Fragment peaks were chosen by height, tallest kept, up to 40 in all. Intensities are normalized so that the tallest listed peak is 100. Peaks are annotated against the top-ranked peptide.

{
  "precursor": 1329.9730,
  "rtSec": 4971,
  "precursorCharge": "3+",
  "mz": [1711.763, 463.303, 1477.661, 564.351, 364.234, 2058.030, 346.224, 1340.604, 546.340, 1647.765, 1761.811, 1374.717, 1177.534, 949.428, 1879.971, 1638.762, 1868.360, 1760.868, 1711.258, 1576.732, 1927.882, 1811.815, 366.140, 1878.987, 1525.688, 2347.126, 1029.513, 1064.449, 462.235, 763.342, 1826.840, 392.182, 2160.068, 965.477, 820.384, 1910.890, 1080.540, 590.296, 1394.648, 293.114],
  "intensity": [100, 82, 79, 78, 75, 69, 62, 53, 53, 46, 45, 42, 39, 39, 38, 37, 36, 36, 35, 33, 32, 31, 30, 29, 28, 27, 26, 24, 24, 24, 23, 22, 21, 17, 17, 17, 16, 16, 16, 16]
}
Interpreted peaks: -
Ranked matches: not identified
Measured neutral mass: 3986.897 Da

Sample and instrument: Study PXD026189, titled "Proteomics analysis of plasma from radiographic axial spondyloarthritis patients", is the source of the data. Sample: Homo sapiens. Plasma depleted of six abundant proteins (Hu6 affinity cartridge), short SDS-PAGE migration, single band excised, trypsin digestion, label-free LC-MS/MS on Q Exactive HF. Experimental condition: material: depleted plasma; treatment: adalimumab; clinical group: axial spondyloarthritis, responder. Proteins were proteolysed with trypsin. Instrument = Q Exactive HF.